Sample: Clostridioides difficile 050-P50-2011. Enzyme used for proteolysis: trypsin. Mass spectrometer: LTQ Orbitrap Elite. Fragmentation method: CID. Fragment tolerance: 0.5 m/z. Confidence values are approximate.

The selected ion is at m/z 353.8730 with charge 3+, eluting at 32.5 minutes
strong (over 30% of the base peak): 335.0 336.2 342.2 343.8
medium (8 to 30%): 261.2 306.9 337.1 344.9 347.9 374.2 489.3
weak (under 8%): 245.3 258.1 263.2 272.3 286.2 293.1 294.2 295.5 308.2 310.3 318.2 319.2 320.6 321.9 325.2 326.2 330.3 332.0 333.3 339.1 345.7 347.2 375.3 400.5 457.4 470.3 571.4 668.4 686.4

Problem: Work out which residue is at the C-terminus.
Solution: The residue is lysine (K).

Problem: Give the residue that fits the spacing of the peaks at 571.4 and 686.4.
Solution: Peak-to-peak difference 115.0; matches aspartate (D), residue mass 115.0.

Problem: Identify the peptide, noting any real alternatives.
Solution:
1. KILDTDINK - 0.99

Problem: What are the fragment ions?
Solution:
| m/z | ion |
|---|---|
| 245.3 | y4++ |
| 261.2 | y2+ |
| 286.2 | b5++ |
| 343.8 | b6++ |
| 347.9 | prec-H2O+++ |
| 374.2 | y3+ |
| 375.3 | y3+ isotope |
| 470.3 | b4+ |
| 489.3 | y4+ |
| 571.4 | b5+ |
| 668.4 | b6-H2O+ |
| 686.4 | b6+ |

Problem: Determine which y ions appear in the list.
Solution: y2, y3 and y4.